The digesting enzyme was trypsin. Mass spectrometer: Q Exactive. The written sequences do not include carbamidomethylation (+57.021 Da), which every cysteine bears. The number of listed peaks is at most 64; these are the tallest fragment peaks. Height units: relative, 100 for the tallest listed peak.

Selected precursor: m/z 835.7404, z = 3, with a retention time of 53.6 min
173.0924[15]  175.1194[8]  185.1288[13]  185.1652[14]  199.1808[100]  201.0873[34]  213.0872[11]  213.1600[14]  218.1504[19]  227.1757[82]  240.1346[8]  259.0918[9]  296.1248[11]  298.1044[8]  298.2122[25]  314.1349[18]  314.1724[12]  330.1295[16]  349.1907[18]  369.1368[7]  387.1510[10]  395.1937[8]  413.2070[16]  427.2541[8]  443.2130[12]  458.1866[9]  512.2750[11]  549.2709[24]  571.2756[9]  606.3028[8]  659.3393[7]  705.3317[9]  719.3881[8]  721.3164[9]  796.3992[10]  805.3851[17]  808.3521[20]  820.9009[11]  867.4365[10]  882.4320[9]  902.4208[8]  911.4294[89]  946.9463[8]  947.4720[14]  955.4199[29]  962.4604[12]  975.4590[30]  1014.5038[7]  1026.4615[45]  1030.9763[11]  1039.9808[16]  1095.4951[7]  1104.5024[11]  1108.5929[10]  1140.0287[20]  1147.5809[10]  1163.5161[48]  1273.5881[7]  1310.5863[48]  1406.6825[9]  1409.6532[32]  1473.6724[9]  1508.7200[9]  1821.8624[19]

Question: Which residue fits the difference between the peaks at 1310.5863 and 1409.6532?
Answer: The step is 99.0669; valine (V) has residue mass 99.0684 and matches it.

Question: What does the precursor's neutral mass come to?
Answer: From (m/z − 1.00728) × 3 we get 2504.199 Da.

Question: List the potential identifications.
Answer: ILAEEGAPDTVVFHAFSGDAEMAK
ID confidence: 99%

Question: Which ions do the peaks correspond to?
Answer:
199.1808 → a2+
911.4294 → y17++
227.1757 → b2+
1310.5863 → y12+
1163.5161 → y11+
1026.4615 → y10+
201.0873 → internal AE
1409.6532 → y13+
975.4590 → y19++
955.4199 → y9+
298.2122 → b3+
549.2709 → y5+
808.3521 → y8+
1140.0287 → y22++
1821.8624 → y17+
218.1504 → y2+
349.1907 → y3+
314.1349 → internal PDT
805.3851 → y15++
330.1295 → internal AEE
413.2070 → internal PDTV
1039.9808 → y20++
173.0924 → internal AE-CO
185.1288 → internal LA
443.2130 → internal LAEE
314.1724 → internal LAE
1030.9763 → y20-H2O++
512.2750 → internal PDTVV
213.0872 → internal PD
1104.5024 → y21++
296.1248 → internal PDT-H2O
387.1510 → internal AEEG
259.0918 → internal EE
721.3164 → y7+
1508.7200 → y14+
705.3317 → y13++
946.9463 → y18++
902.4208 → y17-H2O++
427.2541 → b4+
1095.4951 → y21-H2O++
659.3393 → internal PDTVVF

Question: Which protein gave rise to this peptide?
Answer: Uncharacterized protein (FRAAL6286, Q0RCB8), residues 140 to 163.

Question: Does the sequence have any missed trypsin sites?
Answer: Missed cleavages: none.

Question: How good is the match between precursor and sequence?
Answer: With a calculated m/z of 835.7371, the error comes to +4.0 ppm.

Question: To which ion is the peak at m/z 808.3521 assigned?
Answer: That peak, m/z 808.3521, is y8+: the last 8 residues (SGDAEMAK), charge 1+.